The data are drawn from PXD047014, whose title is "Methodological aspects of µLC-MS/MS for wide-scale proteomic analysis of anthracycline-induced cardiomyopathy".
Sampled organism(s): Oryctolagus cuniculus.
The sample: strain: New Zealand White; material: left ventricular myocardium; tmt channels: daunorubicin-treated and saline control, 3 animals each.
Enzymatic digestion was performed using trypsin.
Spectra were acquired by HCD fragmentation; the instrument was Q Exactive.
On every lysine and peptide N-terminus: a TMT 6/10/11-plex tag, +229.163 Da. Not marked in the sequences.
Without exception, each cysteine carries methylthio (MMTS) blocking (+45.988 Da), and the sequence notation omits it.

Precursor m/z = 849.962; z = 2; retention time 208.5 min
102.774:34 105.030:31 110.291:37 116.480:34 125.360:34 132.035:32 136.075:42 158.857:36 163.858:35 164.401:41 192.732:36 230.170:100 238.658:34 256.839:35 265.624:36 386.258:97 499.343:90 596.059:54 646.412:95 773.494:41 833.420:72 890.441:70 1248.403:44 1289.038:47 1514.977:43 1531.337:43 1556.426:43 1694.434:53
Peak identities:
* 833.420 = y6
* 890.441 = y7 +G
* 386.258 = b2 +GV
* 499.343 = b3 +L
* 646.412 = b4 +F
* 136.075 = Imm-Y
* 230.170 = intact tag
Candidate peptides:
1. GVLFYGPPGCGK | 90%
PTMs: only the fixed ones | Formula: C73[13C]8H125N15[15N]2O18S2 | Intensity explained: 41% | Taxon: Oryctolagus cuniculus | Order taken from the database: G1-V2, P7-K12